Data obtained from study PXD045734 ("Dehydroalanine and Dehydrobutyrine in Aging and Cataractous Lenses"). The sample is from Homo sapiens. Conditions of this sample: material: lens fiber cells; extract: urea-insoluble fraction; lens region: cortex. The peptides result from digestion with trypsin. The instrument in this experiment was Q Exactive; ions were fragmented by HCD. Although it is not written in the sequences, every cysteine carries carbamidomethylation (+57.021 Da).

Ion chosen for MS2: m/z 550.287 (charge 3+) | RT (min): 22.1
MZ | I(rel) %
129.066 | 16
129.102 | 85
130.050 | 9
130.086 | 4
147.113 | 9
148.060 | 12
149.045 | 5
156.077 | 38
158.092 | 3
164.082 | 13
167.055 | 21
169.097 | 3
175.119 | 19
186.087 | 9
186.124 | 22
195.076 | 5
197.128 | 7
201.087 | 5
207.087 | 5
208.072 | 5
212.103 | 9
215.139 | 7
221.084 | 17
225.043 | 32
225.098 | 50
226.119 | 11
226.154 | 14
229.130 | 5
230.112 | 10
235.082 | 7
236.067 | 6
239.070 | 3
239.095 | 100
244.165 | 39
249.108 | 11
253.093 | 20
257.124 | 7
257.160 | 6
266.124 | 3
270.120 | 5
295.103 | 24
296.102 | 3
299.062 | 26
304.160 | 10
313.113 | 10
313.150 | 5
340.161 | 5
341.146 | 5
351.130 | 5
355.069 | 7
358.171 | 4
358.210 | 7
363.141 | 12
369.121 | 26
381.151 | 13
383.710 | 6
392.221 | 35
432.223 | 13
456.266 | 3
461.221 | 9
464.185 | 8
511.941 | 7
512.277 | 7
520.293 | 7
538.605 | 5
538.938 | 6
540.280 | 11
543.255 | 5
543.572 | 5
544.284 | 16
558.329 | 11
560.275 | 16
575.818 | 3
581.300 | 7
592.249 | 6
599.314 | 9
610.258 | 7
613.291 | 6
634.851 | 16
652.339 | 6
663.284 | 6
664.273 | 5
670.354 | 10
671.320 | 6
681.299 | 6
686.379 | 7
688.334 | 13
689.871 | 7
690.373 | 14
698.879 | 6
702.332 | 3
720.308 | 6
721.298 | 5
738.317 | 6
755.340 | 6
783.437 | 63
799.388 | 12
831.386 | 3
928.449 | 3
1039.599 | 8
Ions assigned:
y1: 147.113
y2: 244.165
y3: 358.210
y5: 558.329
y6: 686.379
y7: 783.437
y7^2: 392.221
y8^2: 456.266
y10: 1039.599
y10^2: 520.293
y12^2: 634.851
y13^2: 698.879
y14^3: 511.941
b2: 253.093
b3: 381.151
b5: 610.258
b6: 681.299
b6^2: 341.146
b7: 738.317
y1-H2O: 129.102
y1-NH3: 130.086
y2-H2O: 226.154
y7-NH3^2: 383.710
y11-NH3^2: 575.818
y13-H2O^2: 689.871
y13-NH3^2: 690.373
b2-H2O: 235.082
b3-H2O: 363.141
b4-H2O: 464.185
b5-H2O: 592.249
b6-H2O: 663.284
b6-NH3: 664.273
b7-H2O: 720.308
b7-NH3: 721.298
a2: 225.098
prec-H2O^3: 544.284
QAG internal: 257.124
AGK internal: 257.160
PQS internal: 313.150
QTQ-H2O internal: 340.161
QTQ internal: 358.171
PQSLN internal: 540.280
y14^3 M+1: 512.277
Best hit: DHQTQAGKPQSLNPK
ID confidence: near certain
Chemical formula: C69H113N23O24; Share of listed intensity explained: 46%; Bonds covered: 12 of 14; Protein match: Beta-crystallin B2 (CRYBB2, P43320); Position in protein: 4-18; Precursor neutral mass: 1647.839 Da; Order not fixed by the main ion series: T4-Q5, S11-L12